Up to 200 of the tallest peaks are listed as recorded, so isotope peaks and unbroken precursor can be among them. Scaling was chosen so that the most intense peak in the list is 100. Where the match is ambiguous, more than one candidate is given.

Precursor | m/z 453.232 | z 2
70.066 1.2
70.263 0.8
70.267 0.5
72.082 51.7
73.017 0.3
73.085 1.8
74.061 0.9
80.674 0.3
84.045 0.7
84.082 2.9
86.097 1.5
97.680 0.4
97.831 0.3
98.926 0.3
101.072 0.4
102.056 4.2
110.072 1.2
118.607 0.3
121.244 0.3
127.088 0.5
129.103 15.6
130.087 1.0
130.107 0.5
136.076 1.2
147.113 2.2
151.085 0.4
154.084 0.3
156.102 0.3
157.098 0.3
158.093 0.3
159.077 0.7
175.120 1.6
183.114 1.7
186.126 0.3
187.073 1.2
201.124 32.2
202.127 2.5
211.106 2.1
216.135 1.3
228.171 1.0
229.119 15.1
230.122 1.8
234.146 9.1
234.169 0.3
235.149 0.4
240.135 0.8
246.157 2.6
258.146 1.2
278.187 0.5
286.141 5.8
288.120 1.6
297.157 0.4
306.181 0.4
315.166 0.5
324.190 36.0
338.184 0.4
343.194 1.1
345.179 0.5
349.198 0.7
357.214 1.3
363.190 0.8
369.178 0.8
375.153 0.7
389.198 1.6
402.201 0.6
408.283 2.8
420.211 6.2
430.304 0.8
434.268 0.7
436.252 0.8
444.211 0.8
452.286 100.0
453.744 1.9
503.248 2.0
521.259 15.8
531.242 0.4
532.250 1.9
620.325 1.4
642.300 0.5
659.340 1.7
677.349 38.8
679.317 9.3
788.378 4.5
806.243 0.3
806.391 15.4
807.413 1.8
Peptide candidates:
1. VEGVTGESK: 0.99
Theoretical neutral mass: 904.4502 Da
Share of listed intensity explained: 57%
Bond coverage: 8 of 8
Annotation: y1 147.11; y2 234.15; y3 363.19; y4 420.21; y5 521.26; y6 620.33; y7 677.35; y8 806.39; b2 229.12; b3 286.14; y1-H2O 129.10; y1-NH3 130.09; y2-H2O 216.14; y3-H2O 345.18; y4-H2O 402.20; y5-H2O 503.25; y7-H2O 659.34; y8-H2O 788.38; b2-H2O 211.11; a2 201.12; a3 258.15; internal GV 157.10; internal TG 159.08; internal EG 187.07; internal TGE 288.12; internal GVTG 315.17; internal TGES 375.15; imm V 72.08; imm T 74.06; imm E-H2O 84.05; imm K-NH3 84.08; imm E 102.06; imm V isotope 73.09; y1-H2O isotope 130.11; a2 isotope 202.13; b2 isotope 230.12; y2 isotope 235.15

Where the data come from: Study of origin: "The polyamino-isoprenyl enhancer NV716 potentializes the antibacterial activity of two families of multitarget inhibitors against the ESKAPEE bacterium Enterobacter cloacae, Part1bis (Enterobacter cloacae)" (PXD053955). The origin of the sample is Enterobacter cloacae. Digestion protease: trypsin. Mass spectrometer used: Q Exactive Plus. The software merged each recognised isotope cluster into one peak at charge 1.